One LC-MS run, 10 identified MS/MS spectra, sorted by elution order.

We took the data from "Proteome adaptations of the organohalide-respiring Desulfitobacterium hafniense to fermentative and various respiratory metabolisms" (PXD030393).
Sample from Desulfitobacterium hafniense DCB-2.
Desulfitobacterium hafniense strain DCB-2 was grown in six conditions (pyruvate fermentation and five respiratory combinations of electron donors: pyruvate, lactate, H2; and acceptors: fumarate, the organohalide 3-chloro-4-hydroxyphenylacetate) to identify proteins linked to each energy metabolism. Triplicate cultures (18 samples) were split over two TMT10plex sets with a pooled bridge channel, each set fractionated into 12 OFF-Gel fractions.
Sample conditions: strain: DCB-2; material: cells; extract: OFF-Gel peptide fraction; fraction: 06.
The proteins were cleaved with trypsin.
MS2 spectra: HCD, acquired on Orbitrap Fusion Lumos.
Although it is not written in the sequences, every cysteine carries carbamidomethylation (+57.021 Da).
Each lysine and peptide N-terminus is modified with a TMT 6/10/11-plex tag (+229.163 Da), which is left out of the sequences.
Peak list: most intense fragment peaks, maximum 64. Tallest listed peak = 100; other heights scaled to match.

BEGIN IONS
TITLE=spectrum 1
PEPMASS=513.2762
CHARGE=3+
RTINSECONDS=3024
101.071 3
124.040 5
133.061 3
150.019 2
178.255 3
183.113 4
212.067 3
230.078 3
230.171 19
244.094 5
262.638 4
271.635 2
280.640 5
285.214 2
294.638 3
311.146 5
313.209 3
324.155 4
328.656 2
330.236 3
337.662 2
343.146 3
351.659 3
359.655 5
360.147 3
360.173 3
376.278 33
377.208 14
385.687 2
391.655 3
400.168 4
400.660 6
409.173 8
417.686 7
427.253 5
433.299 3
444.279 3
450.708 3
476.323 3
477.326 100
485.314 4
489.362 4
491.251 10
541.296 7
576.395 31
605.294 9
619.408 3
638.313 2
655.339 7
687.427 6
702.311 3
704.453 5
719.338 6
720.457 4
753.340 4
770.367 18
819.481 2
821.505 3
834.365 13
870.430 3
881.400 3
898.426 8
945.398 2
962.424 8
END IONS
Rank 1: M(ox)NNNDQVTK
Reliability: 0.99
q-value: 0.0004
Protein's organism: Desulfitobacterium hafniense
Residues whose order the peaks leave open: none
Ions assigned: imm Q 101.071, internal-ND 230.078, intact tag 230.171, internal-DQ 244.094, y1 376.278, b1 377.208, b2-CH4SO 427.253, y2 477.326, b2 491.251, b3-CH4SO 541.296, y3 576.395, b3 605.294, b4-CH4SO 655.339, y4-NH3 687.427, b4-NH3 702.311, y4 704.453, b4 719.338, b5-CH4SO 770.367, y5 819.481, b5 834.365, b6-CH4SO 898.426, b6-NH3 945.398, b6 962.424

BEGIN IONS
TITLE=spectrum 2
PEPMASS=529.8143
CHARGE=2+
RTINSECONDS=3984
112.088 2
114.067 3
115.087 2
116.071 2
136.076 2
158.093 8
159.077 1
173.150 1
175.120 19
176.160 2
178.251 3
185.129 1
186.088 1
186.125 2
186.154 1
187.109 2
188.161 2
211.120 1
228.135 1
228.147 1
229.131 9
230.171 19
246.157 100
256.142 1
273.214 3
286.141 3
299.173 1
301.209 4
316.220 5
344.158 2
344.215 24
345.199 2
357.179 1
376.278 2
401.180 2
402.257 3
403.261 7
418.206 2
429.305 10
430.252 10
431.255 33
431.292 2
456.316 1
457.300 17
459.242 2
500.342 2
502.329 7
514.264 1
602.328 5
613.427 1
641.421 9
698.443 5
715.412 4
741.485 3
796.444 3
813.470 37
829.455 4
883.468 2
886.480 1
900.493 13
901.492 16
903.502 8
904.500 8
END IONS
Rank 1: NIALGDAR
Reliability: 0.99
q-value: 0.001
Protein's organism: Desulfitobacterium hafniense
Residues whose order the peaks leave open: A3-L4
Ions assigned: imm R-NH3 112.088, y1-NH3 158.093, y1 175.120, internal-IA 185.129, y2-H2O 228.147, y2-NH3 229.131, intact tag 230.171, y2 246.157, internal-LGD 286.141, a1 316.220, y3-NH3 344.158, b1 344.215, internal-ALGD 357.179, y4-NH3 401.180, y4 418.206, a2 429.305, b2 457.300, a3 500.342, y5-NH3 514.264, y6 602.328, a4 613.427, b4 641.421, b5 698.443, y7 715.412, b6-NH3 796.444, b6 813.470

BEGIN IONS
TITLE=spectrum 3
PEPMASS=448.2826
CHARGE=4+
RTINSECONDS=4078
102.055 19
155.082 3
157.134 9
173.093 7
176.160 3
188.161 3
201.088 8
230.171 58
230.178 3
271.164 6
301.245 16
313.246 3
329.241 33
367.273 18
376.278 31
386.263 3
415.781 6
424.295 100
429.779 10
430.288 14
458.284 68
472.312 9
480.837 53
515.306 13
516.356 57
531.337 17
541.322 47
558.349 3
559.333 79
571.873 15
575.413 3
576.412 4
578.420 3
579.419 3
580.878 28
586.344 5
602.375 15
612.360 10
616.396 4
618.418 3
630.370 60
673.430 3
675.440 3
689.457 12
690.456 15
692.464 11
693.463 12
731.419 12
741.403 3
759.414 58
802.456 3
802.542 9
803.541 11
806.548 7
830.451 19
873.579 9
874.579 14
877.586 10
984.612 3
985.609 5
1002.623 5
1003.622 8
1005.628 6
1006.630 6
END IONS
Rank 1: VETAEAINKK
Reliability: 0.99
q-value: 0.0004
Protein's organism: Desulfitobacterium hafniense
Residues whose order the peaks leave open: none
Ions assigned: imm E 102.055, internal-TA-H2O 155.082, internal-TA 173.093, internal-AE 201.088, intact tag 230.171, a1 301.245, b1 329.241, y2²⁺ 367.273, y1 376.278, y3-NH3²⁺ 415.781, y3²⁺ 424.295, a2 430.288, b2 458.284, internal-NK 472.312, y4²⁺ 480.837, y5²⁺ 516.356, a3 531.337, b3-H2O 541.322, b3 559.333, y6-H2O²⁺ 571.873, y6²⁺ 580.878, a4 602.375, b4-H2O 612.360, y7²⁺ 616.396, b4 630.370, a5 731.419, b5-H2O 741.403, b5 759.414, a6 802.456, b6 830.451

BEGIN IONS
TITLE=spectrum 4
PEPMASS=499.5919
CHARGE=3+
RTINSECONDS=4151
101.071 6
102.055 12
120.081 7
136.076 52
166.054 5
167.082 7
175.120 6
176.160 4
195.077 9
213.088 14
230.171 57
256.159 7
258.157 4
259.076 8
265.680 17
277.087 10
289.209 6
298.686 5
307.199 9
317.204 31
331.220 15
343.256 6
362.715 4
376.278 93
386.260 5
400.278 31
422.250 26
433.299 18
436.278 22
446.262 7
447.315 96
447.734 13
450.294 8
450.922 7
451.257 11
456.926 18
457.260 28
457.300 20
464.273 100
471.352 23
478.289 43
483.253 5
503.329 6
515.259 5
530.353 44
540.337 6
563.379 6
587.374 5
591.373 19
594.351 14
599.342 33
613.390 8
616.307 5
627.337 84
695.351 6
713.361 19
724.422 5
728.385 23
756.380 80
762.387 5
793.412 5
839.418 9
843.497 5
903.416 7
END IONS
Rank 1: SFYEM(ox)M(ox)AK
Reliability: 0.99
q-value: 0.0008
Protein's organism: Desulfitobacterium hafniense
Residues whose order the peaks leave open: none
Ions assigned: imm E 102.055, imm F 120.081, imm Y 136.076, intact tag 230.171, internal-EM(ox)-H2O 259.076, internal-EM(ox) 277.087, a1 289.209, b1 317.204, y1 376.278, a2 436.278, b2-H2O 446.262, y2 447.315, b2 464.273, y3-CH4SO 530.353, y3 594.351, a3 599.342, b3 627.337, a4 728.385, b4 756.380, b5-CH4SO 839.418, b5 903.416

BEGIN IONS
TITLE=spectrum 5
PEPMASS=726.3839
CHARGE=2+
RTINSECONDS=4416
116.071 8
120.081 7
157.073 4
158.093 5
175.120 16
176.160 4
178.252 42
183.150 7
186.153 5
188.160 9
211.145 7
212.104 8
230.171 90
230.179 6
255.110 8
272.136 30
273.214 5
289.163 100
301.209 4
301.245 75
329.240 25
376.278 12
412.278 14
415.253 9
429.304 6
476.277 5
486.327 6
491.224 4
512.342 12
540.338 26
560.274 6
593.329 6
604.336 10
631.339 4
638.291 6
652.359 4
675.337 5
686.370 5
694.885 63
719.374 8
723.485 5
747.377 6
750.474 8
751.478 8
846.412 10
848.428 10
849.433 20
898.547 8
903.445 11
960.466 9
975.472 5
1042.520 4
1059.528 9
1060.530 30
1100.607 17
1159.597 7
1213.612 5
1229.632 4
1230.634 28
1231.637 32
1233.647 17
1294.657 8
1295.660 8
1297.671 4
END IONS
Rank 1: VM(ox)QPIFSDNR
Reliability: 0.99
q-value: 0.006
Protein's organism: Desulfitobacterium hafniense
Residues whose order the peaks leave open: P4-I5, S7-D8
Ions assigned: imm F 120.081, y1-NH3 158.093, y1 175.120, intact tag 230.171, y2-NH3 272.136, y2 289.163, a1 301.245, b1 329.240, b2-CH4SO 412.278, b2 476.277, y4 491.224, b3-CH4SO 540.338, internal-PIFSD 560.274, b3 604.336, y5 638.291, b5-CH4SO 750.474, y7 848.428, y9-CH4SO 1059.528

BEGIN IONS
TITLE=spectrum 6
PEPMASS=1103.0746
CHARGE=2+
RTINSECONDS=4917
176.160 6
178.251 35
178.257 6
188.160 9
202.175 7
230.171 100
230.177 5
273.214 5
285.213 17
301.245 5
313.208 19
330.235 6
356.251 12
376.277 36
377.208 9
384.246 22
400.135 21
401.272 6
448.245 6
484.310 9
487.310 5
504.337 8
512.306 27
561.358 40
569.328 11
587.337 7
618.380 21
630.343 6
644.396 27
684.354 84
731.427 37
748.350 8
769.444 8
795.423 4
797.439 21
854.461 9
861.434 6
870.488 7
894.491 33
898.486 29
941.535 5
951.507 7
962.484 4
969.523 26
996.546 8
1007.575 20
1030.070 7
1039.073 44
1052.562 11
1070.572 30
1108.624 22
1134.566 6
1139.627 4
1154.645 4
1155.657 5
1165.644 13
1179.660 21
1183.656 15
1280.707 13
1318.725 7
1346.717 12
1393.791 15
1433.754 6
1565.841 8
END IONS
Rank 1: M(ox)AQGDLTATLYSM(ox)GQK
Reliability: 0.90
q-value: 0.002
Protein's organism: Desulfitobacterium hafniense
Residues whose order the peaks leave open: Q3-D5, A8-T9, L10-Y11, S12-M13
Ions assigned: intact tag 230.171, y1 376.277, b1 377.208, b2-CH4SO 384.246, b2 448.245, y2-NH3 487.310, y2 504.337, b3-CH4SO 512.306, y3 561.358, b4-CH4SO 569.328, y4-CH4SO 644.396, b5-CH4SO 684.354, y5-CH4SO 731.427, b5 748.350, y5 795.423, b6-CH4SO 797.439, b6 861.434, y6-CH4SO 894.491, b7-CH4SO 898.486, b7 962.484, b8-CH4SO 969.523, y7-CH4SO 1007.575, b9-CH4SO 1070.572, y8-CH4SO 1108.624, b9 1134.566, y9-CH4SO 1179.660, b10-CH4SO 1183.656, y10-CH4SO 1280.707, b11-CH4SO 1346.717, y11-CH4SO 1393.791, b12-CH4SO 1433.754, y13-CH4SO 1565.841

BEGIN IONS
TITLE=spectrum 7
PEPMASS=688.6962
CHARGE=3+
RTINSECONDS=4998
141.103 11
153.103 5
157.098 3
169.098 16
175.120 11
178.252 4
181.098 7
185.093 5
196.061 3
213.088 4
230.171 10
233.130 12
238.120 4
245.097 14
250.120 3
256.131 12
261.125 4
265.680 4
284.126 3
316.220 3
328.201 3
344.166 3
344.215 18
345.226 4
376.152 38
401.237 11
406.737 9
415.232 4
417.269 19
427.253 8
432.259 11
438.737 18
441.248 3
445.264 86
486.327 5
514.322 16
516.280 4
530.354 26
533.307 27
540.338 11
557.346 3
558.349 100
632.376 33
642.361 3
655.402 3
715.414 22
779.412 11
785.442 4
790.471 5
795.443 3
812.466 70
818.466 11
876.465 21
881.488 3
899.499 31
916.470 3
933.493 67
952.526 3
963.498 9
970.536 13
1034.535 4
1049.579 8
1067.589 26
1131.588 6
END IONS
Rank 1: NTIPYDPASPM(ox)VTSGIR
Reliability: 0.99
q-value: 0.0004
Protein's organism: Desulfitobacterium hafniense
Residues whose order the peaks leave open: G15-I16
Ions assigned: internal-PA-CO 141.103, internal-SP-CO 157.098, internal-PA 169.098, y1 175.120, internal-SP 185.093, internal-DP 213.088, intact tag 230.171, internal-PY-CO 233.130, internal-PAS-H2O 238.120, internal-PM(ox) 245.097, internal-PAS 256.131, internal-PY 261.125, internal-DPA 284.126, a1 316.220, y3-NH3 328.201, internal-PM(ox)V 344.166, b1 344.215, y3 345.226, internal-PYD 376.152, y8-CH4SO²⁺ 406.737, y4-NH3 415.232, a2 417.269, b2-H2O 427.253, y4 432.259, y8²⁺ 438.737, b2 445.264, y5-NH3 516.280, a3 530.354, y5 533.307, b3-H2O 540.338, b3 558.349, y6 632.376, b4 655.402, y7-CH4SO 715.414, y7 779.412, a5 790.471, y8-CH4SO 812.466, b5 818.466, y8 876.465, y9-CH4SO 899.499, b6-NH3 916.470, b6 933.493, y9 963.498, y10-CH4SO 970.536, y10 1034.535, y11-CH4SO 1067.589, y11 1131.588

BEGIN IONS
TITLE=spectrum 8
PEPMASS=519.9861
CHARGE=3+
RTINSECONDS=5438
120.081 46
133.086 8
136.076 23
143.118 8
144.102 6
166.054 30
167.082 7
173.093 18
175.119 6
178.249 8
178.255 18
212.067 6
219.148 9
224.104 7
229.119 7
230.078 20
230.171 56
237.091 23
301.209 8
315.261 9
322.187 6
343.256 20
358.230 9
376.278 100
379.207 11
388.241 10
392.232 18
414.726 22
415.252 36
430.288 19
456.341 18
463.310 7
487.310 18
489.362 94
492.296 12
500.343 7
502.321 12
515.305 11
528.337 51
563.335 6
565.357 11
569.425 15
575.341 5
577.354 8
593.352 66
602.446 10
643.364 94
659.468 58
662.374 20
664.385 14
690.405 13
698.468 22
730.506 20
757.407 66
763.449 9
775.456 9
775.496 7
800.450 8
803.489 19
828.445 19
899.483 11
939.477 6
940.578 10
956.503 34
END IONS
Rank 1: GAGLDNAAGLLK
Reliability: 0.99
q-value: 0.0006
Protein's organism: Desulfitobacterium hafniense
Residues whose order the peaks leave open: G1-A2
Ions assigned: internal-LD 229.119, internal-DN 230.078, intact tag 230.171, b2 358.230, y1 376.278, b3 415.252, y2 489.362, a4 500.343, b4 528.337, y3 602.446, b5 643.364, y4 659.468, y5 730.506, b6 757.407, a7 800.450, b7 828.445, b8 899.483, b9-NH3 939.477, b9 956.503

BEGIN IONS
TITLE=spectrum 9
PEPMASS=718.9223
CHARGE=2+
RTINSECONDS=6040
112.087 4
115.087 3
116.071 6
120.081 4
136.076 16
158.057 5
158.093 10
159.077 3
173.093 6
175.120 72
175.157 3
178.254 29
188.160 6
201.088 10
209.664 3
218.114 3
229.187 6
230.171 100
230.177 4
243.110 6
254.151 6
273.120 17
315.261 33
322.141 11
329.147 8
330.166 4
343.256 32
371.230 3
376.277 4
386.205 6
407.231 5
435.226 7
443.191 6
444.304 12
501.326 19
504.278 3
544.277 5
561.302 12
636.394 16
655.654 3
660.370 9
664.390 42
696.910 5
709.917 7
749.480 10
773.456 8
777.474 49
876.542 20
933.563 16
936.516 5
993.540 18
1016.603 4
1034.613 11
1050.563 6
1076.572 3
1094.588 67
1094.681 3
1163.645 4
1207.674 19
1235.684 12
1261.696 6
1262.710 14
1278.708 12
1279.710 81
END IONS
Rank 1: ITGYLVGTLDR
Reliability: 0.99
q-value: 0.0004
Protein's organism: Desulfitobacterium hafniense
Residues whose order the peaks leave open: L9-D10
Ions assigned: imm R-NH3 112.087, imm Y 136.076, y1-NH3 158.093, internal-TG 159.077, y1 175.120, intact tag 230.171, y2-NH3 273.120, a1 315.261, internal-TGY 322.141, internal-TLD 330.166, b1 343.256, internal-LVGT 371.230, y3-NH3 386.205, internal-TGYL 435.226, b2 444.304, b3 501.326, y4 504.278, y5-NH3 544.277, y5 561.302, a4 636.394, y6 660.370, b4 664.390, parent-H2O²⁺ 709.917, a5 749.480, y7 773.456, b5 777.474, b6 876.542, b7 933.563, y8 936.516, y9 993.540, b8-H2O 1016.603, b8 1034.613, y10-H2O 1076.572, y10 1094.588

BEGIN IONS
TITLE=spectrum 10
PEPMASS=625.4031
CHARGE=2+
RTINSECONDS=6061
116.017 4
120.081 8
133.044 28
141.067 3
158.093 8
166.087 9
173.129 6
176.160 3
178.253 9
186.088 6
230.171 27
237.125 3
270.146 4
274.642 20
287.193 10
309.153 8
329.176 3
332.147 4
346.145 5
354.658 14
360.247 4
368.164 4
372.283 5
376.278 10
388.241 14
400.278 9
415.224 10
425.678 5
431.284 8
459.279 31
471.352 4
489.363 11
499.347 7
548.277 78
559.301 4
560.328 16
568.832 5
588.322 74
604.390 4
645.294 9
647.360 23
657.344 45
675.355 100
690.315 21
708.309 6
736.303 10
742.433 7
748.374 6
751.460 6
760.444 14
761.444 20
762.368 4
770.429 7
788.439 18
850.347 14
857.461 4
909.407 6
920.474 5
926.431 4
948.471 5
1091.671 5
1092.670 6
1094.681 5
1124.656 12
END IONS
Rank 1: GLVFDIK
Reliability: 0.90
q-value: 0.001
Protein's organism: Desulfitobacterium hafniense
Residues whose order the peaks leave open: none
Ions assigned: imm F 120.081, intact tag 230.171, b1 287.193, a2 372.283, y1 376.278, b2 400.278, a3 471.352, y2 489.363, b3 499.347, y3 604.390, y4 751.460, b5 761.444